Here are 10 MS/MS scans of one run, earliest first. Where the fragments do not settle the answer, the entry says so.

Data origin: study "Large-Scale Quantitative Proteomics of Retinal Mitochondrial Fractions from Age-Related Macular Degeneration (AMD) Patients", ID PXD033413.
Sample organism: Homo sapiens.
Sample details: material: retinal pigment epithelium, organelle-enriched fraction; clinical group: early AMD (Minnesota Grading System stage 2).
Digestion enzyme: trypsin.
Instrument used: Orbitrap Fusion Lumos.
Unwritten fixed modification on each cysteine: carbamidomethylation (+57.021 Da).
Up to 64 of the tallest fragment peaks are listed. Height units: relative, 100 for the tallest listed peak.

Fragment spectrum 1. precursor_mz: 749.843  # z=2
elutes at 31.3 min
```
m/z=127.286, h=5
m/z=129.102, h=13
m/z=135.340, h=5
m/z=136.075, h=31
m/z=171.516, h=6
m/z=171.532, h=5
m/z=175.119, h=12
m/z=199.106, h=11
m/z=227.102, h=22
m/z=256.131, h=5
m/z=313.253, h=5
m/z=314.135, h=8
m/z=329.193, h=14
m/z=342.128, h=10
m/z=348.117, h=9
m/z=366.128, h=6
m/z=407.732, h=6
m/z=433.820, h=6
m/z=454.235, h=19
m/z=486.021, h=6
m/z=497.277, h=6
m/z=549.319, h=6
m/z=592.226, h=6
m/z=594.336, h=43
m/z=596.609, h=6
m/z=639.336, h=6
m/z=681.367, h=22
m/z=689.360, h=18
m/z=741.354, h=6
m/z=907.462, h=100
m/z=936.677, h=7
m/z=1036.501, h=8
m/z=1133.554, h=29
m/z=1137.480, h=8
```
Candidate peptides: {"YSDPEPESPPAPGR": 0.99}
Explained intensity: 75% | Species: Homo sapiens
Peaks accounted for: imm(Y) (136.08) | y1 (175.12) | internal-PE-CO (199.11) | internal-PE (227.10) | internal-PES (314.14) | y3 (329.19) | internal-DPE (342.13) | b3-H2O (348.12) | b3 (366.13) | y9^2 (454.24) | y5 (497.28) | b5 (592.23) | y6 (594.34) | y7 (681.37) | y9 (907.46) | y10 (1036.50) | y11 (1133.55)

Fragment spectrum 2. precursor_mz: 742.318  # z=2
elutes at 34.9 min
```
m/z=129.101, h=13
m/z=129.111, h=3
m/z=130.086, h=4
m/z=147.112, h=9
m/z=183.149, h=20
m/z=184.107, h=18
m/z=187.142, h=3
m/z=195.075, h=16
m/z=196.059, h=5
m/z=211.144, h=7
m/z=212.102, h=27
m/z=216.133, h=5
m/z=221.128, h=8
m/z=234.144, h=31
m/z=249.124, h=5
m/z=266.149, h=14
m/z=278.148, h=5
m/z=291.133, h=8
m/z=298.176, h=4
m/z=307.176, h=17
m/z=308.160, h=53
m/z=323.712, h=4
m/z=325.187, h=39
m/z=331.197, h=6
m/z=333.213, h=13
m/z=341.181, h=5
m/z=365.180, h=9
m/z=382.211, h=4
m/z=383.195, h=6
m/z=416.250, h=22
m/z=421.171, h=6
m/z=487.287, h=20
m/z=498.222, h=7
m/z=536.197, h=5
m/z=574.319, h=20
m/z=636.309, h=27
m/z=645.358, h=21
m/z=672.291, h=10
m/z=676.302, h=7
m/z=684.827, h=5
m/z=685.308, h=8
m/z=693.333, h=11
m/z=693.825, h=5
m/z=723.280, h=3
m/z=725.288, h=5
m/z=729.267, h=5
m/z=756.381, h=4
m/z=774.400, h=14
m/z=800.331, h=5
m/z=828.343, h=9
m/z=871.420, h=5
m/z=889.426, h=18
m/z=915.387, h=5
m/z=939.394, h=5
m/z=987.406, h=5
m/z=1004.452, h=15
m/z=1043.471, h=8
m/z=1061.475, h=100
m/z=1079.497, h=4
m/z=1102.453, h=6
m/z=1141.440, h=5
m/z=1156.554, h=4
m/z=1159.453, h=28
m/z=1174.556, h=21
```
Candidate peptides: {"NPLGDDEASAT(+79.97)VSK": 0.55, "NPLGDDEAS(+79.97)ATVSK": 0.35}
The peaks do not settle the modification site.
Species: Homo sapiens
Peaks accounted for under the best match: y1-H2O (129.10) | y1-NH3 (130.09) | y1 (147.11) | internal-PL-CO (183.15) | a2 (184.11) | b2-NH3 (195.08) | internal-PL (211.14) | b2 (212.10) | y2-H2O (216.13) | y2 (234.14) | b3-H2O (307.18) | b3-NH3 (308.16) | b3 (325.19) | y3 (333.21) | b4-NH3 (365.18) | b4 (382.21) | internal-PLGD (383.20) | y4-H3PO4 (416.25) | y5-H3PO4 (487.29) | internal-PLGDD (498.22) | y6-H3PO4 (574.32) | y13-H3PO4^2 (636.31) | y7-H3PO4 (645.36) | y6 (672.29) | y13-H2O^2 (676.30) | y13^2 (685.31) | p-H3PO4^2 (693.33) | y8-H3PO4 (774.40) | y9-H3PO4 (889.43) | y9 (987.41) | y10-H3PO4 (1004.45) | y11-H3PO4 (1061.48) | y11-H2O (1141.44) | y11 (1159.45) | y12-H3PO4 (1174.56)

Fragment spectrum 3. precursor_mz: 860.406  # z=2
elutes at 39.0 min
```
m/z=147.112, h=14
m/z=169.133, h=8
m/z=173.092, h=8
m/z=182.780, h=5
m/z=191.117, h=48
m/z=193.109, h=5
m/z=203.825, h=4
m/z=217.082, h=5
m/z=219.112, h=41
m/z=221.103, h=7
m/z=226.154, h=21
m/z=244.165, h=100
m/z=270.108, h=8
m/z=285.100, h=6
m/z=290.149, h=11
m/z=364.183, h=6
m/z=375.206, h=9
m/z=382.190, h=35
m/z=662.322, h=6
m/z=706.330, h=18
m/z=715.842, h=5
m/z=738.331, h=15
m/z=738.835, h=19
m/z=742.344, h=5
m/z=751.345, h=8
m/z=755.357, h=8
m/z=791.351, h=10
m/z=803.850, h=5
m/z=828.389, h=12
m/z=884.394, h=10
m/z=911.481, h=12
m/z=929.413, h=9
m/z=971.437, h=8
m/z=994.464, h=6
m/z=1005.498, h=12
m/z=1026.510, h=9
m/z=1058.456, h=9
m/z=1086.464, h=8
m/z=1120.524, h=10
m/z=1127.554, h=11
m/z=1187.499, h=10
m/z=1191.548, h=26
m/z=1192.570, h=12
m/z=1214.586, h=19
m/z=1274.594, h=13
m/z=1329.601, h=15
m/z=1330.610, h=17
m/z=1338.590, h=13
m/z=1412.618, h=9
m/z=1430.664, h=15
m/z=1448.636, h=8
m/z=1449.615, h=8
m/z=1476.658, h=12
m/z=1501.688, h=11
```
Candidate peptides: {"AFATDSTDAEED(-18.01)KIPK": 0.60, "AFATDSTDAE(-18.01)EDKIPK": 0.15, "AFATDSTDAEE(-18.01)DKIPK": 0.15}
The peaks do not settle the modification site.
Species: Homo sapiens
Peaks accounted for under the best match: y1 (147.11) | internal-AT (173.09) | a2 (191.12) | internal-TD (217.08) | b2 (219.11) | y2-H2O (226.15) | y2 (244.17) | b3 (290.15) | y13^2 (715.84) | b14^2 (738.84) | y14-H2O^2 (742.34) | y14^2 (751.35) | y8 (911.48) | y9 (1026.51) | y10 (1127.55) | y11 (1214.59) | y12 (1329.60) | y12 13C (1330.61) | y13 (1430.66) | b14 (1476.66) | y14 (1501.69)

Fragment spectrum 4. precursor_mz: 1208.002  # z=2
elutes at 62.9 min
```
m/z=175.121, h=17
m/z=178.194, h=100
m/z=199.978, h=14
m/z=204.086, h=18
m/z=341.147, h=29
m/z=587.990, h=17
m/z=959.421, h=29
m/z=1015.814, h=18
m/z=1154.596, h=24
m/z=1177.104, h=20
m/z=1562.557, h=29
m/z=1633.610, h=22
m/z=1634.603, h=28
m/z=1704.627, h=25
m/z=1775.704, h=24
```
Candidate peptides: {"LSPENVAAACED(-18.01)GCPPDCDSLR": 0.30, "LSPENVAAACE(-18.01)DGCPPDCDSLR": 0.05}
The peaks do not settle the modification site.
Peaks accounted for under the best match: y1 (175.12) | internal-PEN (341.15) | y8 (959.42) | y13 (1562.56) | y14 (1633.61) | y14 13C (1634.60) | y15 (1704.63) | y16 (1775.70)

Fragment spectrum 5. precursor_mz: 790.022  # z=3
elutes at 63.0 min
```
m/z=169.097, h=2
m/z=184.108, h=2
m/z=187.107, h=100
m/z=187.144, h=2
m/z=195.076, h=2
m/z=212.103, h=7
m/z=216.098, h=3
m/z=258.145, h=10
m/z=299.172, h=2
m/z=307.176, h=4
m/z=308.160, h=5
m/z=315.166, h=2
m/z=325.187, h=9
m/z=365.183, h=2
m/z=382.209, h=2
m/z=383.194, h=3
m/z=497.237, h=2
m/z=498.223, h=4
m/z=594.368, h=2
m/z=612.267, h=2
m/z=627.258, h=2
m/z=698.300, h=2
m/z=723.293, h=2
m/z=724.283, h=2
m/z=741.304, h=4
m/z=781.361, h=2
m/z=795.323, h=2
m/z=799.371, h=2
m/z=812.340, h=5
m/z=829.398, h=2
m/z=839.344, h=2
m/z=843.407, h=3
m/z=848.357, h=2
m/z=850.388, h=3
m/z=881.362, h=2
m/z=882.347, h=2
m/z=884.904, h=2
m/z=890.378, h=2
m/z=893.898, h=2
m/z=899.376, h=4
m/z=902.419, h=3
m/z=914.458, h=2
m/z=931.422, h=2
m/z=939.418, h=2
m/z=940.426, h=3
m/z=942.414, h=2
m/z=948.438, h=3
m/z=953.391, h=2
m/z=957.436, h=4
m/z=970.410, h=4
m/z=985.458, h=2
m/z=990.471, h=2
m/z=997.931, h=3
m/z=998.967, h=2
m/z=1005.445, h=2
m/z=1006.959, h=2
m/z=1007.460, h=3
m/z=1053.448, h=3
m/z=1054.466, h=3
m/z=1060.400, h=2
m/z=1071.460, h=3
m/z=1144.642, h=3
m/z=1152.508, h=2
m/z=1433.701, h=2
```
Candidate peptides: {"NPLGDDEASATVS(+79.97)KTETSQVAPA": 0.80, "NPLGDDEASATVSKT(+79.97)ETSQVAPA": 0.05}
The peaks do not settle the modification site.
Species: Homo sapiens
Peaks accounted for under the best match: y2-H2O (169.10) | a2 (184.11) | y2 (187.11) | b2-NH3 (195.08) | b2 (212.10) | internal-SQ (216.10) | y3 (258.15) | internal-QVA (299.17) | b3-H2O (307.18) | b3-NH3 (308.16) | internal-SQV (315.17) | b3 (325.19) | b4-NH3 (365.18) | b4 (382.21) | internal-PLGD (383.19) | b5 (497.24) | b6 (612.27) | internal-PLGDDE (627.26) | b7-H2O (723.29) | b7-NH3 (724.28) | b7 (741.30) | b8-NH3 (795.32) | b16-H3PO4^2 (799.37) | b8 (812.34) | b16-H2O^2 (839.34) | b16^2 (848.36) | b9-H2O (881.36) | b9-NH3 (882.35) | b17-NH3^2 (890.38) | b9 (899.38) | a10 (942.41) | b10-NH3 (953.39) | b19-H3PO4^2 (957.44) | b10 (970.41) | b11-H2O (1053.45) | b11 (1071.46) | b12-H2O (1152.51)

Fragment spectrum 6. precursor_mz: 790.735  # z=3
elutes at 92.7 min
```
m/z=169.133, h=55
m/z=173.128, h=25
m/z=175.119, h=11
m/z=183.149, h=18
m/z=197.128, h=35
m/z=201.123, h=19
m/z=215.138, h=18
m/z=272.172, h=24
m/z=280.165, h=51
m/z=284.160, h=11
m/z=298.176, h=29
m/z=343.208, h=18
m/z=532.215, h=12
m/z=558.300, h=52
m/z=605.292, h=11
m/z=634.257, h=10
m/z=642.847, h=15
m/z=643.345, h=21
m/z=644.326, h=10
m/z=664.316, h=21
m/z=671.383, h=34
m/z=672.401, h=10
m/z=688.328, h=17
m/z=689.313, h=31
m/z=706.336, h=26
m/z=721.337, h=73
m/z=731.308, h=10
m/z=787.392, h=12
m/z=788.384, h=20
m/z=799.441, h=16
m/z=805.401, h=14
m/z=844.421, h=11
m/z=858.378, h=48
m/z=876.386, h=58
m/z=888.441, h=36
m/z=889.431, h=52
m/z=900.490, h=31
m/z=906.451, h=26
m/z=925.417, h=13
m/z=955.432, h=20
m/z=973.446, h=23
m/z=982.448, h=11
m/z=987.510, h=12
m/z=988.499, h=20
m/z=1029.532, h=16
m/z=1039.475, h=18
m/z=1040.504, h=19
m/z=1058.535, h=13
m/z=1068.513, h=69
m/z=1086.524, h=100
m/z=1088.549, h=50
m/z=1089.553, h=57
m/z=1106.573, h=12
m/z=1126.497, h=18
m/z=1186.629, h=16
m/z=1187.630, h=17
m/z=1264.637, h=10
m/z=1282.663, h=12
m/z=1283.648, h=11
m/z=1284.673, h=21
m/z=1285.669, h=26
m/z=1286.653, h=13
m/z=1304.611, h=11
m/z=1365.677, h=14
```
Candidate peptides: {"EIYFHGEPIPVTVT(-18.01)VTNNTEK": 0.85}
Explained intensity: 63% | Species: Homo sapiens
Peaks accounted for: internal-PV-CO (169.13) | internal-VT-CO (173.13) | internal-PV (197.13) | internal-VT (201.12) | a2 (215.14) | internal-PVT-H2O (280.17) | internal-TVT(-18.01) (284.16) | internal-PVT (298.18) | y5 (605.29) | y12^2 (642.85) | y12^2 13C (643.35) | y6-H2O (688.33) | y6-NH3 (689.31) | y6 (706.34) | y7-H2O (787.39) | y7-NH3 (788.38) | y7 (805.40) | b7-H2O (858.38) | b7 (876.39) | y8 (888.44) | b8-H2O (955.43) | b8 (973.45) | y9 (987.51) | b18-H2O^2 (988.50) | a9 (1058.54) | b9-H2O (1068.51) | b9 (1086.52) | y10 (1088.55) | y10 13C (1089.55) | y11 (1187.63) | b11-H2O (1264.64) | b11 (1282.66) | y12 (1284.67) | y12 13C (1285.67) | b12-H2O (1365.68)

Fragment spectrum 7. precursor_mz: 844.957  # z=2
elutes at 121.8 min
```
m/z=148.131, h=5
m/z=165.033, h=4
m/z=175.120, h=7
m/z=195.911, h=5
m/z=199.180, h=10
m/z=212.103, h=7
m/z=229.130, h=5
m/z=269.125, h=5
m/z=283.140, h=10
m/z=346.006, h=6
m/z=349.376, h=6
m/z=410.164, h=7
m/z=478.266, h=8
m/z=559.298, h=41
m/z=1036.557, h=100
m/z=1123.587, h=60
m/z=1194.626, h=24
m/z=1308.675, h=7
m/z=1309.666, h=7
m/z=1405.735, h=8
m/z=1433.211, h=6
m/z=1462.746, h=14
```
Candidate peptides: {"LLGPNASPD(-18.01)GLIPWTR": 0.85}
Explained intensity: 85% | Species: Homo sapiens
Peaks accounted for: y1 (175.12) | a2 (199.18) | internal-PN (212.10) | internal-GPN (269.13) | internal-PNA (283.14) | b5-NH3 (478.27) | y4 (559.30) | y9 (1036.56) | y10 (1123.59) | y11 (1194.63) | y12 (1308.68) | y13 (1405.74) | y14 (1462.75)

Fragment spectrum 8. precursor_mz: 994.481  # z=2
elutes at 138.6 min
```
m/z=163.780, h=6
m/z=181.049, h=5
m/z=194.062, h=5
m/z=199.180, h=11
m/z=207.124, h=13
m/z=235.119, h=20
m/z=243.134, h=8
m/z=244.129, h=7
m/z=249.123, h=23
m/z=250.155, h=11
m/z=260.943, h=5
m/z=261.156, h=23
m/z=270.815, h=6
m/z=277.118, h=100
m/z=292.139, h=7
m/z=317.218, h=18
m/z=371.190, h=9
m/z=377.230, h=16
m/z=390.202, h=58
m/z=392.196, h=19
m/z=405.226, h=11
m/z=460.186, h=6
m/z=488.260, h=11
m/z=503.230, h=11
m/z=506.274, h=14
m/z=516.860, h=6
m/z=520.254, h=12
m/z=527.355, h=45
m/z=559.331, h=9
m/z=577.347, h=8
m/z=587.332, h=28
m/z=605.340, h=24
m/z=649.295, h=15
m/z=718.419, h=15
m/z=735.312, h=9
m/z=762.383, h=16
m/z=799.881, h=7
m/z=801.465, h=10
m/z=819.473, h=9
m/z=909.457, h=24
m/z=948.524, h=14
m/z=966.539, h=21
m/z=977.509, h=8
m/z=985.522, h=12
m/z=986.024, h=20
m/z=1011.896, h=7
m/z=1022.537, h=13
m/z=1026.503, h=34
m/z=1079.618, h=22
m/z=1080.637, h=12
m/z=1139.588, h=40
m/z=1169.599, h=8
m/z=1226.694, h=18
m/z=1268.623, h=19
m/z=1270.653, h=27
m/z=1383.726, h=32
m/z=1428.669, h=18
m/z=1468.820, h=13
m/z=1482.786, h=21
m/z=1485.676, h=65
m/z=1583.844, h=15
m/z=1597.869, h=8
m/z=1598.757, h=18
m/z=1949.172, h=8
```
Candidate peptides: {"FELLGCELN(-17.03)GCANPLGLK": 0.40, "FELLGCELNGCAN(-17.03)PLGLK": 0.35}
The peaks do not settle the modification site.
Peaks accounted for under the best match: a2 (249.12) | b2 (277.12) | y3 (317.22) | b3 (390.20) | internal-LGCE (460.19) | y5 (527.36) | y15^2 (799.88) | y10 (1026.50) | y11 (1139.59) | y12 (1268.62) | y13 (1428.67) | y14 (1485.68) | y15 (1598.76)

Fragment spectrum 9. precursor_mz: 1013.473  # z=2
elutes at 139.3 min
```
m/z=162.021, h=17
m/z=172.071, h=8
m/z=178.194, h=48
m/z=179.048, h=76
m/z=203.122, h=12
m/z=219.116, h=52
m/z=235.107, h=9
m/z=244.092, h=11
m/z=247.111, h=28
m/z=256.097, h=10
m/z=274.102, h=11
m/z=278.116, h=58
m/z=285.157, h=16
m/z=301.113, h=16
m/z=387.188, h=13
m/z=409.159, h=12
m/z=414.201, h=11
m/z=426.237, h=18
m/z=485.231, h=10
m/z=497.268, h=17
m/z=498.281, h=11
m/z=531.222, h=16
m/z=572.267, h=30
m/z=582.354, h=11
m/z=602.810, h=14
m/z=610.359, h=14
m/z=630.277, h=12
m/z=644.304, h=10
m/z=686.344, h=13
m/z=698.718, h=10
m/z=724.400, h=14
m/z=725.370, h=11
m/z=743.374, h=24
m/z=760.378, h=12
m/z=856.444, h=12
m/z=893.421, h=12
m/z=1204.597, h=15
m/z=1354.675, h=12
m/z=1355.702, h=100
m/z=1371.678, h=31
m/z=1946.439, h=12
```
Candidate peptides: {"M(+15.99)VPTINAINYALGNEMVC": 0.90}
Explained intensity: 43% | Species: Homo sapiens
Peaks accounted for: y1 (179.05) | a2 (219.12) | b2 (247.11) | y2 (278.12) | internal-LGN (285.16) | internal-GNE (301.11) | y3 (409.16) | internal-PTIN (426.24) | internal-PTINA (497.27) | internal-PTINAI (610.36) | b7-H2O (725.37) | b7 (743.37) | b8 (856.44) | b11 (1204.60)

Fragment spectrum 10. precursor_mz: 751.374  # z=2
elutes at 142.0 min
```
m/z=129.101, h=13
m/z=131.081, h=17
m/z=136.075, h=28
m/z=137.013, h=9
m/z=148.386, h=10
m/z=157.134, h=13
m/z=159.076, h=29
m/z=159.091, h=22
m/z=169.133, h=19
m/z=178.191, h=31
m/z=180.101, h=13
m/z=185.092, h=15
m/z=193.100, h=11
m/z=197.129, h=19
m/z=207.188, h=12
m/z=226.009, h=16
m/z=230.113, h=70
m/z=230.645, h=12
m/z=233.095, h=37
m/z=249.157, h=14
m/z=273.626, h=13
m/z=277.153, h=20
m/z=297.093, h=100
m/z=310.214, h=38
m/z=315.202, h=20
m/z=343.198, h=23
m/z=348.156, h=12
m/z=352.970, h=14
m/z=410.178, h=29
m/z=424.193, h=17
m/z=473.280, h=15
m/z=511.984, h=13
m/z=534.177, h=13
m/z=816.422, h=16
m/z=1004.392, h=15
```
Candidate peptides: {"SAAIYNPVIYIM(+15.99)M": 0.80, "SAAIYNPVIYIMM(+15.99)": 0.20}
The peaks do not settle the modification site.
Species: Homo sapiens
Peaks accounted for under the best match: a2 (131.08) | imm(Y) (136.08) | b2 (159.08) | internal-PV-CO (169.13) | internal-PV (197.13) | b3 (230.11) | y2-CH4SO (233.10) | internal-IY (277.15) | y2 (297.09) | internal-PVI (310.21) | a4 (315.20) | b4 (343.20) | y3 (410.18) | b8 (816.42)